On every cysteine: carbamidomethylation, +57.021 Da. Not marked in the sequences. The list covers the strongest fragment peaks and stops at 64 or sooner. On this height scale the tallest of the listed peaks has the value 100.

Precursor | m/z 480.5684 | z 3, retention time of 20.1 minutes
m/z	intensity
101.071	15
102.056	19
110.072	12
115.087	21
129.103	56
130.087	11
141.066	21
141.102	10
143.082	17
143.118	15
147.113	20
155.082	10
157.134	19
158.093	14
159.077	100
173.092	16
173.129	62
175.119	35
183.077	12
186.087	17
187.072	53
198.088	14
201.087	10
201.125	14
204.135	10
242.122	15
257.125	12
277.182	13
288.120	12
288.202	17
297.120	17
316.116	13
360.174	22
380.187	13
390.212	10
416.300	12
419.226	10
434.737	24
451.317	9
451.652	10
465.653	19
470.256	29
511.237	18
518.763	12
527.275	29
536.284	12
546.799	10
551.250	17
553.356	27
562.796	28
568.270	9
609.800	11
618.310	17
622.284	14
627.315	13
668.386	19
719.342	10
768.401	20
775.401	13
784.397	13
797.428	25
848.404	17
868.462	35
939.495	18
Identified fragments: 102.056 Imm-E, 110.072 Imm-H, 115.087 int. AA-CO, 143.082 int. AA, 158.093 y1-NH3, 159.077 a2, 173.092 int. AE-CO, 175.119 y1, 183.077 int. AE-H2O, 186.087 int. AN, 187.072 b2, 201.087 int. AE, 257.125 int. ANA, 277.182 y4^2, 288.120 a3, 288.202 y2, 316.116 b3, 390.212 y6-H2O^2, 416.300 y3, 434.737 y7^2, 470.256 y8^2, 518.763 y9-NH3^2, 527.275 y9^2, 553.356 y4, 562.796 y10^2, 618.310 y11-H2O^2, 627.315 y11^2, 668.386 y5, 797.428 y6, 868.462 y7, 939.495 y8
Assignment: DAEANAAEDHKLR, probability 0.99
Mods: none | Chemical formula: C58H94N20O23 | Precursor mass error: +2.3 ppm | Matched intensity: 55% | Order not fixed by the main ion series: D1-A2

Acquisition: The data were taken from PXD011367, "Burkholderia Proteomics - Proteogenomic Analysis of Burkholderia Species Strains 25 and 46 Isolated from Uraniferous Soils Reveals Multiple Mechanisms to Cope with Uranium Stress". Sample origin: Burkholderia sp. H5.7(2011). Recorded for this sample: strain: SRS-46; genome: SAMN08567954; material: cells; treatment: uranyl nitrate; dose: 1000 µM uranium; time: 1 day; medium: 4 M medium with 0.04% yeast extract. The sample was digested using trypsin. The instrument in this experiment was Q Exactive.